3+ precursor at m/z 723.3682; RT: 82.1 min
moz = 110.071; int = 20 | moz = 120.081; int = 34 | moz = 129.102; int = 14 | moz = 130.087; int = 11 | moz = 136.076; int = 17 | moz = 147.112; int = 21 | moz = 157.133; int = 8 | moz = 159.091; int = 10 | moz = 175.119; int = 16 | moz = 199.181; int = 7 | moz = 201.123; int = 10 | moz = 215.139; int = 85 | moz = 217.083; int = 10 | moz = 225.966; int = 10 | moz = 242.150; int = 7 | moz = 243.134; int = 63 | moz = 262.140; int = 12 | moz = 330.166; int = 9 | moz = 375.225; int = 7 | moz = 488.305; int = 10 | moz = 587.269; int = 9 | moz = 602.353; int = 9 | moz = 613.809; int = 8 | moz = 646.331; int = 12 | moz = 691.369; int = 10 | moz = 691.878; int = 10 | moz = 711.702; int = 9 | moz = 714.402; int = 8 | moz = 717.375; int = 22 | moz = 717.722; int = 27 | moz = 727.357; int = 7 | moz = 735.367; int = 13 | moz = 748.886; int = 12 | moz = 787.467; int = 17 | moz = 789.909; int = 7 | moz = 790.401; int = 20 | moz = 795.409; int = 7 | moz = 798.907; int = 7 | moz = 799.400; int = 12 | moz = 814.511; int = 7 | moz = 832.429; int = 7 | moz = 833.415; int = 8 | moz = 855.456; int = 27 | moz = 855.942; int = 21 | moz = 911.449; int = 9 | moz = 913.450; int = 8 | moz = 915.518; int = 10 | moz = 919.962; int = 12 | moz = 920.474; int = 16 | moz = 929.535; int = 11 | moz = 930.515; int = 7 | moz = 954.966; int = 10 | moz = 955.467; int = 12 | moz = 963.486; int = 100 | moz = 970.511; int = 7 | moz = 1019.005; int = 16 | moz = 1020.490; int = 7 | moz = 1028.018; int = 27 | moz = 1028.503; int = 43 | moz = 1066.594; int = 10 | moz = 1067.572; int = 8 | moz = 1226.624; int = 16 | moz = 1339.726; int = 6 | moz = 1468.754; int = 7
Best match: IESELQEIC[+57.0215]HDVLNLLDK (very strong)
Modifications: carbamidomethylation on C9
Molecular formula: C93H154N24O33S
Calculated mass: 2167.0831 Da
Intensity explained: 60%
Backbone bonds with an ion: 16 of 17
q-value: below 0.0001
Identified fragments:
moz = 110.071; int = 20; ion = imm. H | moz = 120.081; int = 34; ion = ? | moz = 129.102; int = 14; ion = y1-H2O | moz = 130.087; int = 11; ion = y1-NH3 | moz = 136.076; int = 17; ion = ? | moz = 147.112; int = 21; ion = y1 | moz = 157.133; int = 8; ion = ? | moz = 159.091; int = 10; ion = ? | moz = 175.119; int = 16; ion = ? | moz = 199.181; int = 7; ion = ? | moz = 201.123; int = 10; ion = ? | moz = 215.139; int = 85; ion = a2 | moz = 217.083; int = 10; ion = internal-ES | moz = 225.966; int = 10; ion = ? | moz = 242.150; int = 7; ion = internal-LQ | moz = 243.134; int = 63; ion = b2 | moz = 262.140; int = 12; ion = y2 | moz = 330.166; int = 9; ion = b3 | moz = 375.225; int = 7; ion = y3 | moz = 488.305; int = 10; ion = y4 | moz = 587.269; int = 9; ion = ? | moz = 602.353; int = 9; ion = y5 | moz = 613.809; int = 8; ion = y10++ | moz = 646.331; int = 12; ion = ? | moz = 691.369; int = 10; ion = ? | moz = 691.878; int = 10; ion = ? | moz = 711.702; int = 9; ion = ? | moz = 714.402; int = 8; ion = ? | moz = 717.375; int = 22; ion = precursor-H2O+++ | moz = 717.722; int = 27; ion = ? | moz = 727.357; int = 7; ion = ? | moz = 735.367; int = 13; ion = ? | moz = 748.886; int = 12; ion = ? | moz = 787.467; int = 17; ion = ? | moz = 789.909; int = 7; ion = y13-H2O++ | moz = 790.401; int = 20; ion = y13-NH3++ | moz = 795.409; int = 7; ion = ? | moz = 798.907; int = 7; ion = y13++ | moz = 799.400; int = 12; ion = ? | moz = 814.511; int = 7; ion = y7 | moz = 832.429; int = 7; ion = ? | moz = 833.415; int = 8; ion = ? | moz = 855.456; int = 27; ion = y14++ | moz = 855.942; int = 21; ion = ? | moz = 911.449; int = 9; ion = y15-NH3++ | moz = 913.450; int = 8; ion = ? | moz = 915.518; int = 10; ion = ? | moz = 919.962; int = 12; ion = y15++ | moz = 920.474; int = 16; ion = ? | moz = 929.535; int = 11; ion = y8 | moz = 930.515; int = 7; ion = ? | moz = 954.966; int = 10; ion = y16-NH3++ | moz = 955.467; int = 12; ion = y16-NH3++ isotope | moz = 963.486; int = 100; ion = y16++ | moz = 970.511; int = 7; ion = ? | moz = 1019.005; int = 16; ion = y17-H2O++ | moz = 1020.490; int = 7; ion = ? | moz = 1028.018; int = 27; ion = y17++ | moz = 1028.503; int = 43; ion = ? | moz = 1066.594; int = 10; ion = y9 | moz = 1067.572; int = 8; ion = ? | moz = 1226.624; int = 16; ion = y10 | moz = 1339.726; int = 6; ion = y11 | moz = 1468.754; int = 7; ion = y12

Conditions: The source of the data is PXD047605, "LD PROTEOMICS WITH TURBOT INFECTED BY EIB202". The analysed material came from Scophthalmus maximus. Recorded for this sample: material: liver lipid droplets; time: 48 hours post-injection; treatment: PBS injection (control). Cleaved with trypsin. Instrument: Q Exactive HF (fragmentation by HCD).